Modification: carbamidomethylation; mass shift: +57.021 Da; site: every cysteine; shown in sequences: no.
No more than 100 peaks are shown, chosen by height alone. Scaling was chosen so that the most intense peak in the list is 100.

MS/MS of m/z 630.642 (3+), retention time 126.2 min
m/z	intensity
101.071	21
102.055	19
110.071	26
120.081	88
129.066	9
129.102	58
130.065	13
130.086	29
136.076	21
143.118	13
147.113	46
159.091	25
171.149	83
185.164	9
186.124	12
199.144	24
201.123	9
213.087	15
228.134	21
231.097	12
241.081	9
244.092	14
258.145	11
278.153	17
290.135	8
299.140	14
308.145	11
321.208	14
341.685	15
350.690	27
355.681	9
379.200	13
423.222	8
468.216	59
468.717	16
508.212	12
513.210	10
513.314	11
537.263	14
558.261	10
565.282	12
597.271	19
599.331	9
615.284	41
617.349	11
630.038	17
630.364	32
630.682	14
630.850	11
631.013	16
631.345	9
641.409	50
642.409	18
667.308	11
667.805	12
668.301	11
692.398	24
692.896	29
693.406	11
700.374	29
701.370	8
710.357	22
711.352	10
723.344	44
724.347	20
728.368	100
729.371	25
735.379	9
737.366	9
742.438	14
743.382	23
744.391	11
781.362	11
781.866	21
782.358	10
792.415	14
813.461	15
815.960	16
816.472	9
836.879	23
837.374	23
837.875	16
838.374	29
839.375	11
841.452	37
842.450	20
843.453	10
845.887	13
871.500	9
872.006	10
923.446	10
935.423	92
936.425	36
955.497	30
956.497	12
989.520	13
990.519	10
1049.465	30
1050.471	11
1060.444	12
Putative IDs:
  ENRQSIINPDWNFEK - 99%
Modified residues: none
Elemental formula: C83H124N24O27
Calculated monoisotopic mass: 1888.9068 Da
Intensity explained: 54%
Bonds covered: 10 of 14
Taxon: Homo sapiens
Order not shown by the fragments: E1-N2, R3-S5, F13-E14
Fragment matches: y1 (147.113), y3 (423.222), y4 (537.263), y5 (723.344), y6 (838.374), y7 (935.423), y7++ (468.216), y8 (1049.465), b2 (244.092), b5 (615.284), b5++ (308.145), b6 (728.368), b7 (841.452), b8 (955.497), y1-H2O (129.102), y1-NH3 (130.086), y2-H2O (258.145), b5-H2O (597.271), b5-H2O++ (299.140), b6-H2O (710.357), b6-H2O++ (355.681), a1 (102.055), a6 (700.374), a7 (813.461), int(SI) (201.123), int(PD) (213.087), int(IN) (228.134), int(NPDW) (513.210), imm. Q (101.071), imm. F (120.081), imm. W (159.091), y7++ M+1 (468.717), y5 M+1 (724.347), b6 M+1 (729.371), y6 M+1 (839.375), b7 M+1 (842.450), b7 M+2 (843.453), y7 M+1 (936.425), b8 M+1 (956.497), y8 M+1 (1050.471)

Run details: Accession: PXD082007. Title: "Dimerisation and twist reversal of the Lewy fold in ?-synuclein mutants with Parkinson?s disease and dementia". The sample was sourced from Homo sapiens. Sample conditions: material: brain; extract: sarkosyl-insoluble fraction; clinical group: Parkinson's disease; method: label-free LC-MS/MS, Q Exactive Plus. The protease here was trypsin. The fragmentation method was HCD.